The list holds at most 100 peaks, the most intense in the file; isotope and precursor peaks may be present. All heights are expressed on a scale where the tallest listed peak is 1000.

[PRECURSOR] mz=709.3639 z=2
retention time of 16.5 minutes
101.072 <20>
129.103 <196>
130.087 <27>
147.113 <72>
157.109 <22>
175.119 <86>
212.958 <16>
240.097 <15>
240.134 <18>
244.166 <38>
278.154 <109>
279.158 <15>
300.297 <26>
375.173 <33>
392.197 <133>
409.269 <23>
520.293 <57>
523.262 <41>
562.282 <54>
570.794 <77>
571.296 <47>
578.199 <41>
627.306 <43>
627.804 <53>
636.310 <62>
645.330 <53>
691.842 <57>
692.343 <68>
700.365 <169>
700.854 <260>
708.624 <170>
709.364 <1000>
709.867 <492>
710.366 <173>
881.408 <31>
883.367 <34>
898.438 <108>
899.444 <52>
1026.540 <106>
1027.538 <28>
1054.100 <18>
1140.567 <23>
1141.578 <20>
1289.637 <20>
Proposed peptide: QQREQVEKNMK - very high
Chemical formula: C57H100N20O20S
Calculated mass: 1416.7143 Da
Precursor mass error: -0.8 ppm
Share of listed intensity explained: 84%
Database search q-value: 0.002
Protein match: Splicing factor, proline- and glutamine-rich (Sfpq, Q8VIJ6)
Neutral mass: 1416.713 Da
Fragment annotation:
  147.113 y1 +K
  278.154 y2 +M
  392.197 y3 +N
  520.293 y4 +K
  645.330 y10^2+
  898.438 b7
  1026.540 b8 +K
  1140.567 b9 +N
  570.794 b9^2+
  636.310 b10^2+ +M
  129.103 y1-H2O
  130.087 y1-NH3
  375.173 y3-NH3
  240.097 b2-NH3
  881.408 b7-NH3
  562.282 b9-NH3^2+
  627.306 b10-H2O^2+
  627.804 b10-NH3^2+
  101.072 a1
  700.365 precursor-H2O^2+
  700.854 precursor-NH3^2+
  709.364 precursor^2+
  279.158 y2 isotope
  571.296 b9^2+ isotope
  709.867 precursor^2+ isotope
  710.366 precursor^2+ 2nd isotope
  899.444 b7 isotope
  1027.538 b8 isotope
  1141.578 b9 isotope

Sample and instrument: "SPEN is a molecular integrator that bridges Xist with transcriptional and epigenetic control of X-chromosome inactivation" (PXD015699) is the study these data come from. The sample under study is from Mus musculus. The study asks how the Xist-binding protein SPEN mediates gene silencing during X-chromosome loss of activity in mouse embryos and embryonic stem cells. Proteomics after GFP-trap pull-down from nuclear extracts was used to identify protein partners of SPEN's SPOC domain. Sample details: material: nuclear extract; extract: GFP-trap immunoprecipitate. Cleavage enzyme: trypsin. Acquisition details: instrument Q Exactive HF-X, fragmentation HCD.